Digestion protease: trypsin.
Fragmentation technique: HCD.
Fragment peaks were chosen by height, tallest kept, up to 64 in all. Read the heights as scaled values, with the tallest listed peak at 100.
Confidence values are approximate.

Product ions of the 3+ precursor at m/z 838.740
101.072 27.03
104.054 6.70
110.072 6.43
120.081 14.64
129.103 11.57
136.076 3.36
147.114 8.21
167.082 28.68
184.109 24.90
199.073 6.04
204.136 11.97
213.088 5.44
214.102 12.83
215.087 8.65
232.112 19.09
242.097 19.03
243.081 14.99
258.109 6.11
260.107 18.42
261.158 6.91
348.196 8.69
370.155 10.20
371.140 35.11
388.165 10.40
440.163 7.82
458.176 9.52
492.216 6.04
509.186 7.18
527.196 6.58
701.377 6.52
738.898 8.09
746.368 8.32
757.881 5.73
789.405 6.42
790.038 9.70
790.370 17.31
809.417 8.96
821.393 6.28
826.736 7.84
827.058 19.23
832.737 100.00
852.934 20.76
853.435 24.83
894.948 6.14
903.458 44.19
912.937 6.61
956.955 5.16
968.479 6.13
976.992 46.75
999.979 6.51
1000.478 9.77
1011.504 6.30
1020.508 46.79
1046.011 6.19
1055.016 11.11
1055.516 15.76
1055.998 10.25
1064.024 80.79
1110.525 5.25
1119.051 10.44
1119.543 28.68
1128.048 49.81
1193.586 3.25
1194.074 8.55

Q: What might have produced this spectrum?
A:
1. QMQSSFTSSEQELERLRSENK - confident, 99%

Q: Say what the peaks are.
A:
m/z 147.114: y1
m/z 261.158: y2
m/z 701.377: y11^2+
m/z 809.417: y13^2+
m/z 852.934: y14^2+
m/z 903.458: y15^2+
m/z 976.992: y16^2+
m/z 1020.508: y17^2+
m/z 1064.024: y18^2+
m/z 1128.048: y19^2+
m/z 260.107: b2
m/z 388.165: b3
m/z 129.103: y1-18
m/z 894.948: y15-17^2+
m/z 968.479: y16-17^2+
m/z 1011.504: y17-18^2+
m/z 1055.016: y18-18^2+
m/z 1055.516: y18-17^2+
m/z 1119.051: y19-18^2+
m/z 1119.543: y19-17^2+
m/z 242.097: b2-18
m/z 243.081: b2-17
m/z 370.155: b3-18
m/z 371.140: b3-17
m/z 458.176: b4-17
m/z 101.072: a1
m/z 232.112: a2
m/z 832.737: p-18^3+
m/z 258.109: internal EQ
m/z 104.054: immonium M
m/z 120.081: immonium F
m/z 853.435: y14^2+ iso1

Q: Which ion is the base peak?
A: The peak at m/z 832.737 comes from p-18^3+, that is, the whole peptide after loss of water.

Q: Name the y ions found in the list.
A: y1, y2, y11, y13, y14, y15, y16, y17, y18 and y19.

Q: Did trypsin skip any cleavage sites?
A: 2, after R15 and R17.

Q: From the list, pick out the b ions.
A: b2 and b3.